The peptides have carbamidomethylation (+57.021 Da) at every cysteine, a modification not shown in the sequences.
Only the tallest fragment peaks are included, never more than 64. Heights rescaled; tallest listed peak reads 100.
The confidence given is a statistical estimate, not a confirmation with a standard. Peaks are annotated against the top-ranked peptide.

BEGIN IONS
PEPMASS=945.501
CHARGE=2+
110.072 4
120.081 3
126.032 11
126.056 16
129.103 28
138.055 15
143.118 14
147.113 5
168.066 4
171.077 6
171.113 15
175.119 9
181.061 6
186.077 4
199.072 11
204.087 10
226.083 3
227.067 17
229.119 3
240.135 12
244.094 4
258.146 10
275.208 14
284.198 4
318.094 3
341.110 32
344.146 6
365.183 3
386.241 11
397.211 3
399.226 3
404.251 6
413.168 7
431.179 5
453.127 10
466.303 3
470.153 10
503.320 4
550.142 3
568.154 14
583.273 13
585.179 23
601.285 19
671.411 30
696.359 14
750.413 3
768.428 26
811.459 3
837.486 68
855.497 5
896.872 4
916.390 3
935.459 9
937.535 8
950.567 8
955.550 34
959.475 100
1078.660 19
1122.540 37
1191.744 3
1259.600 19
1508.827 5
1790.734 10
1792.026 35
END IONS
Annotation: 129.103 = y1-H2O; 143.118 = a2; 147.113 = y1; 171.113 = b2; 275.208 = y2; 284.198 = b3; 318.094 = internal-DDS; 344.146 = internal-IDD; 386.241 = y3-H2O; 397.211 = internal-PAVE; 399.226 = b4; 404.251 = y3; 431.179 = internal-IDDS; 503.320 = y4; 583.273 = b6-H2O; 601.285 = b6; 671.411 = y6; 696.359 = b7-H2O; 811.459 = y15-H3PO4²⁺; 837.486 = y8-H3PO4; 935.459 = y8; 937.535 = b9-H2O; 950.567 = y9-H3PO4; 955.550 = b9; 1078.660 = y10-H3PO4; 1191.744 = y11-H3PO4; 1508.827 = y14-H3PO4
Rank 1: AVIDDSIKIPS(ph)PAVEKK
Estimated confidence: 0.99
Modified residues: phosphorylation on S11
Molecular formula: C81H141N20O29P
Bonds covered: 10 of 16
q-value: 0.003
Observed mass: 1888.987 Da
Stretches of unproven order: A1-V2, D5-S6, I7-I9, P10-S11, P12-A13

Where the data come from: The sample is from Exaiptasia diaphana. Phosphoproteomics of the sea anemone Aiptasia comparing aposymbiotic (symbiont-free) and symbiotic anemones. Conditions of this sample: material: whole anemones; extract: TiO2 phosphopeptide enrichment after high pH fractionation. Protease: trypsin. Note that fragments of known charge are reported as if singly charged.